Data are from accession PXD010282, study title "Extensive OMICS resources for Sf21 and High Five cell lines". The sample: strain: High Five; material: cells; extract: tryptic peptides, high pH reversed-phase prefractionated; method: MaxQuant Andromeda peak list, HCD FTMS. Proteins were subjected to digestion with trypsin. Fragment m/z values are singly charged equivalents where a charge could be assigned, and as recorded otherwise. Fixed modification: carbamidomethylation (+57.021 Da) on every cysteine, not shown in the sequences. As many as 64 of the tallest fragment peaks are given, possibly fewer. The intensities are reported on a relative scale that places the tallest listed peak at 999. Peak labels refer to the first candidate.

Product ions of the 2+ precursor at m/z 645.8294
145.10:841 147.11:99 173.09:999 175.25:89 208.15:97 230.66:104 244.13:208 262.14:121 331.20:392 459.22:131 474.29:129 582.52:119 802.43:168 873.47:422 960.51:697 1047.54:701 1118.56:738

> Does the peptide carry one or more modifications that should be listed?
No, nothing to report.

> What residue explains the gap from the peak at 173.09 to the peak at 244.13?
The interval measures 71.04 and matches alanine (A), residue mass 71.04.

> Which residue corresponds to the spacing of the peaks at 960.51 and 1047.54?
The residue matching the gap of 87.03 is serine (S), residue mass 87.03.

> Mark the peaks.
| m/z | ion |
|---|---|
| 147.11 | y1+ |
| 262.14 | y2+ |
| 474.29 | y4+ |
| 802.43 | y7+ |
| 873.47 | y8+ |
| 960.51 | y9+ |
| 1047.54 | y10+ |
| 1118.56 | y11+ |
| 173.09 | b2+ |
| 244.13 | b3+ |
| 145.10 | a2+ |

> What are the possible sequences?
TAASSANDVVLDK (confidence 0.99)